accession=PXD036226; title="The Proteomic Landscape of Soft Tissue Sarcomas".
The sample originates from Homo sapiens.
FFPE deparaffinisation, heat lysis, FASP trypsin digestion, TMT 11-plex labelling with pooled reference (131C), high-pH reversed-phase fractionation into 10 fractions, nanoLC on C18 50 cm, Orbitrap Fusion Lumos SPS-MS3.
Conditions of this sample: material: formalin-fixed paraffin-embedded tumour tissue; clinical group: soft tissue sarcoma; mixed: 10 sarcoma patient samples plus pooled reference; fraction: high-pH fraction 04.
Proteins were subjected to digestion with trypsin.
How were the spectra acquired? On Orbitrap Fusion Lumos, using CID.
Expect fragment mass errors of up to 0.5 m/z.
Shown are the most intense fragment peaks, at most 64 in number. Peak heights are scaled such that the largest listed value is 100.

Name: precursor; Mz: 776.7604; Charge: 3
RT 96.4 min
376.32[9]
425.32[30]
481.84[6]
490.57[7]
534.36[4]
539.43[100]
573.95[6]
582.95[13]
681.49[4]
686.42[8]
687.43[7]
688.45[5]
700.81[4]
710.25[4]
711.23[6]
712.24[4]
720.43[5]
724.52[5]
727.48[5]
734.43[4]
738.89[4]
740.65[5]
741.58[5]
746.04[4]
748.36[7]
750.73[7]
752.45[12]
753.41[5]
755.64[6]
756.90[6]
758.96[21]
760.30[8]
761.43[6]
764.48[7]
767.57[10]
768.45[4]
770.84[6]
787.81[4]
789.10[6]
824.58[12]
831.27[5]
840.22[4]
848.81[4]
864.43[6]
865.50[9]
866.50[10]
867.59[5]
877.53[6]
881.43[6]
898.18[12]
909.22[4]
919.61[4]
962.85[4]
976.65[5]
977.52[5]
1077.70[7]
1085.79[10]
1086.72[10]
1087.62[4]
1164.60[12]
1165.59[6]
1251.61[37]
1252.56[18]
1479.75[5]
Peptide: [TMT6plex]-K[TMT6plex]FDLN[Deamidated]SPWEAFPVYR
Probability correct: 99%
Chemical formula: C106[13C]8H164N22[15N]2O28
Calculated mass: 2327.2356 Da
Precursor error: +10.2 ppm
Backbone bonds with an ion: 7 of 14
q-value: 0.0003
From protein: NADH dehydrogenase [ubiquinone] iron-sulfur protein 3, mitochondrial (NDUFS3, O75489)
Residues: 232-246
Protein's organism: Homo sapiens
Residues the ladder does not order: K1-D3, S6-W8, P12-R15
Ions assigned:
b_3^2 425.32
b_4^2 481.84
b_5^2 539.43
y_9^2 or b_6^2 582.95
y_5 681.49
b_8^2 724.52
y_6 752.45
y_6+i 753.41
b_10^2 824.58
y_7-NH3 864.43
y_7 881.43
b_11^2 898.18
b_5 1077.70
y_9 or b_6 1164.60
y_10 1251.61
y_10+i 1252.56
y_12 1479.75